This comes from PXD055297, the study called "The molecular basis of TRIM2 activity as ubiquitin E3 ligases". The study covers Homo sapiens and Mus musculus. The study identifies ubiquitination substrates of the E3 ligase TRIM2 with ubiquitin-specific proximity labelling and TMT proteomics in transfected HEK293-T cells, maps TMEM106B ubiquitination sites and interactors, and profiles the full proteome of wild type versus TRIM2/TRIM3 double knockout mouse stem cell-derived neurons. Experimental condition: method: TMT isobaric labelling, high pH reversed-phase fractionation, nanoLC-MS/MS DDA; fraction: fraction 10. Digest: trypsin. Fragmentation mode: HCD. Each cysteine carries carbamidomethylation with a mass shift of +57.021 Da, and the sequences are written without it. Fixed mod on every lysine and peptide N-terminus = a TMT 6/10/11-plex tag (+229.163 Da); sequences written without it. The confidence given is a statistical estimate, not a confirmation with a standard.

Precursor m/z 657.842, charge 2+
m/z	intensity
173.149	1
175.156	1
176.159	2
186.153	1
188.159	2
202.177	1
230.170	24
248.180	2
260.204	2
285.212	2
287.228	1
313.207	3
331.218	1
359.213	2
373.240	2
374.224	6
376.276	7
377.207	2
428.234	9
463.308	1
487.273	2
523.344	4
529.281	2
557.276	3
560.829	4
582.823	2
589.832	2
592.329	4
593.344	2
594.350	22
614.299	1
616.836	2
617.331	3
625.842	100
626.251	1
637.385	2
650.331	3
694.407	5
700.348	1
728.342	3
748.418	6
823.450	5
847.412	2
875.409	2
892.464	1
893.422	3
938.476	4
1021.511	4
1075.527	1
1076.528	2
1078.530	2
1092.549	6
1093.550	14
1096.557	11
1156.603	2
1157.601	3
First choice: M(+15.99)DEGNFK - fairly high, 90%
Mods: oxidation on M1 | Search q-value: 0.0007 | Organism: Mus musculus | Precursor neutral mass: 1313.669 Da | Stretches of unproven order: none
Fragment ions: 625.842 is precursor-CH4SO++; 230.170 is cleaved tag; 428.234 is b2-CH4SO; 376.276 is y1; 823.450 is y5; 694.407 is y4; 938.476 is y6; 523.344 is y2; 557.276 is b3-CH4SO; 728.342 is b5-CH4SO; 875.409 is b6-CH4SO; 637.385 is y3; 377.207 is b1; 614.299 is b4-CH4SO